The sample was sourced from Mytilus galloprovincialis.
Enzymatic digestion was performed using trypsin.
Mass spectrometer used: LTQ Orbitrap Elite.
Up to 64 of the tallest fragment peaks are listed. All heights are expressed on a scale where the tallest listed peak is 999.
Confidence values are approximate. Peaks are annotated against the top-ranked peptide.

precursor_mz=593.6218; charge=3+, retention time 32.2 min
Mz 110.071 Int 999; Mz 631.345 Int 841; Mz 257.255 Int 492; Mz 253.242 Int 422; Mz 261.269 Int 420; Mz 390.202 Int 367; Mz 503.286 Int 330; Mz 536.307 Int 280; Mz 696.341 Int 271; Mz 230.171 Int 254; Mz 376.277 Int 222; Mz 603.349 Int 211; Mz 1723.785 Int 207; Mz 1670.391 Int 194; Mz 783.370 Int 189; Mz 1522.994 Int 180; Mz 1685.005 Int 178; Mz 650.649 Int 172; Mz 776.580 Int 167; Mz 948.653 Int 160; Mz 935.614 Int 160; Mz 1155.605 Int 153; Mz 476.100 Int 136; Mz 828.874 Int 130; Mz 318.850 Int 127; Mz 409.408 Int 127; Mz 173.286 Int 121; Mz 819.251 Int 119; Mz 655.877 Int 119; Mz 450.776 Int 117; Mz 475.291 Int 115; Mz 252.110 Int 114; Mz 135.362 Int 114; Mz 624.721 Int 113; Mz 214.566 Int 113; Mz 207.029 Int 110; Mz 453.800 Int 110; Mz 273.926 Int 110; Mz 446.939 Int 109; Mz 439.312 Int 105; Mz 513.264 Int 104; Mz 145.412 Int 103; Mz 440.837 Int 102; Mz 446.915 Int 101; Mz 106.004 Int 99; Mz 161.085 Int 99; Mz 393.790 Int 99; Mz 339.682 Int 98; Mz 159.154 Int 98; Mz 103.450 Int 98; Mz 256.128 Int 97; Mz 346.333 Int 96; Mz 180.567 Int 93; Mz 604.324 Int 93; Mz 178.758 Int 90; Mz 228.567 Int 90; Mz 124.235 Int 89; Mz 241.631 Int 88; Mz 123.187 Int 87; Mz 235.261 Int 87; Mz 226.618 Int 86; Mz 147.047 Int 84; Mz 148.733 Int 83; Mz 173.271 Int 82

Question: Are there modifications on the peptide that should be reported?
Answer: Yes, report a TMT 6/10/11-plex tag on the N-terminus, carbamidomethylation on C1, carbamidomethylation on C8, carbamidomethylation on C9 and a TMT 6/10/11-plex tag on K10.

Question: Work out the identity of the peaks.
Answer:
ion	m/z
y1	376.277
y2	536.307
y3	696.341
y4	783.370
b1	390.202
b2	503.286
b3	631.345
a2	475.291
a3	603.349
immonium H	110.071
whole tag	230.171

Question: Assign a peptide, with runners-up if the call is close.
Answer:
1. (tmt)-C(cam)LQHNNSC(cam)C(cam)K(tmt) (prob. 0.99)

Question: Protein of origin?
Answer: Tetratricopeptide repeat protein 21B (MGAL_10B014274, A0A8B6CXN1), residues 792 to 801.

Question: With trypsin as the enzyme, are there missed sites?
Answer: There are none.

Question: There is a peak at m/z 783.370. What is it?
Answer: That's y4 at m/z 783.370, in other words the last 4 residues (SCCK), charge 1+.